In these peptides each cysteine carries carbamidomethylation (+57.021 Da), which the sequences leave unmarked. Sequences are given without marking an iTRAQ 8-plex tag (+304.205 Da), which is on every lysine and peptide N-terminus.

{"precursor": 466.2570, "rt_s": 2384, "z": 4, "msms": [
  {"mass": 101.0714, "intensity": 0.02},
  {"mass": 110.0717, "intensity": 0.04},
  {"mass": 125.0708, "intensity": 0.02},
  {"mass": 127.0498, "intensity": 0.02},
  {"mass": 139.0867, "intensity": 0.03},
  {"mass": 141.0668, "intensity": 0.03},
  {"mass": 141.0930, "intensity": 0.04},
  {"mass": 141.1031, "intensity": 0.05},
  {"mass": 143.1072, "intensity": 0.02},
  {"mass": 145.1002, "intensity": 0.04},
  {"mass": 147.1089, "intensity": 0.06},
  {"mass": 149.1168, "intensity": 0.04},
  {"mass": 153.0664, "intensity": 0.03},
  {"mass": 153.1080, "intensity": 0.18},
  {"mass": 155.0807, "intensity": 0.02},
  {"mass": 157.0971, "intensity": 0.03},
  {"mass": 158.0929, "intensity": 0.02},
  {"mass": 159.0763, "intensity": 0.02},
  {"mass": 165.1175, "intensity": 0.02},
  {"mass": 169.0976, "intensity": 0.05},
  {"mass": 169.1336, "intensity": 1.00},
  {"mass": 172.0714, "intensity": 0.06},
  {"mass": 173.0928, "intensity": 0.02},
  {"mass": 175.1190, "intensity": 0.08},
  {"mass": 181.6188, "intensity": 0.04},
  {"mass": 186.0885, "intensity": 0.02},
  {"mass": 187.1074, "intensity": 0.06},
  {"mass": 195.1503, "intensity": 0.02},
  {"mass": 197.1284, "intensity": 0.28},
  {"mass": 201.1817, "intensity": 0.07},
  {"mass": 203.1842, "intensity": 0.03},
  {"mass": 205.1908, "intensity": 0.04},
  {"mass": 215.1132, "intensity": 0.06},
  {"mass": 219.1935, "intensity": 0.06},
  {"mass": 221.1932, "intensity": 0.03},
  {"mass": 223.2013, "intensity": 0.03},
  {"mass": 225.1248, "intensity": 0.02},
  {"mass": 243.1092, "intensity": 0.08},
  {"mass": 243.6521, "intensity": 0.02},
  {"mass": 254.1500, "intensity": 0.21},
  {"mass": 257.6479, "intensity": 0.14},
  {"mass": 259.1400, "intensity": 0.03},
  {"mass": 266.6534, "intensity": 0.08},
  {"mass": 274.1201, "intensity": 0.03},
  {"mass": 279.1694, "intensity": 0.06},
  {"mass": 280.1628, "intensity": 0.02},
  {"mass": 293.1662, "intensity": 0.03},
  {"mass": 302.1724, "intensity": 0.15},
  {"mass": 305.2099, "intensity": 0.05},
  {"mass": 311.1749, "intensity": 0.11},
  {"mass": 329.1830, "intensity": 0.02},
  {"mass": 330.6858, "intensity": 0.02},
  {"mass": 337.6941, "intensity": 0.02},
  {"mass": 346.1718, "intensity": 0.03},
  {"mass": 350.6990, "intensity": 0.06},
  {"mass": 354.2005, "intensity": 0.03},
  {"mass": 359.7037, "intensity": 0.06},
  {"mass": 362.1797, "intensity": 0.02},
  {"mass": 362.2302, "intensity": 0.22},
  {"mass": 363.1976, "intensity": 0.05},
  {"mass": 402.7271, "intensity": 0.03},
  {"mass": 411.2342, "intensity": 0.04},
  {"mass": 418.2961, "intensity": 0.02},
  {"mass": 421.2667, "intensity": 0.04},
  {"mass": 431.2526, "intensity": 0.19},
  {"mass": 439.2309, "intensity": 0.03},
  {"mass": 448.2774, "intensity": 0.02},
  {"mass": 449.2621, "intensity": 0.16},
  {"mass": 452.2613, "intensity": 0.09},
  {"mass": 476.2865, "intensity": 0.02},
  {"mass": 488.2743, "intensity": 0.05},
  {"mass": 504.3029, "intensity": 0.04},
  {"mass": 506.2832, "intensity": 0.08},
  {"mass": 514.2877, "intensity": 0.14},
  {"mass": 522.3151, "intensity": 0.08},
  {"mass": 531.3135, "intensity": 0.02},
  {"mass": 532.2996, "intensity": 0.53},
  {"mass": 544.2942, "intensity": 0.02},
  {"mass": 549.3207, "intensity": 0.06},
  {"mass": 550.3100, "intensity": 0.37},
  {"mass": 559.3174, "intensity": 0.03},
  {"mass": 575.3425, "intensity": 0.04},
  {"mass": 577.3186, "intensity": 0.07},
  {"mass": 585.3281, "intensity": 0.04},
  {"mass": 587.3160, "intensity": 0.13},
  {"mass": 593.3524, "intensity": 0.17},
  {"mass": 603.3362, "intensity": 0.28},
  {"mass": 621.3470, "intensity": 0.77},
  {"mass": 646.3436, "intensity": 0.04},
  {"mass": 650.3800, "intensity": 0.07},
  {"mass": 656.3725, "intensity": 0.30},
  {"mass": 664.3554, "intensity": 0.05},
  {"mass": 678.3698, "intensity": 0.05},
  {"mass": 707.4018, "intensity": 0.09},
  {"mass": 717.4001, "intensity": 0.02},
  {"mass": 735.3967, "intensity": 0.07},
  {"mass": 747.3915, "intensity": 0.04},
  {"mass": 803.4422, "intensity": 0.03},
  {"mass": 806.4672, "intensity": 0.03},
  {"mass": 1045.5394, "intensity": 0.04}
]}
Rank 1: not identified
Measured neutral mass: 1860.999 Da

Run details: Sample species: Capra hircus. Experimental condition: strain: Anhui white goat; material: ovary; itraq mix: prepubertal and pubertal ovaries. Proteins were cut into peptides with trypsin. The data come from Q Exactive HF.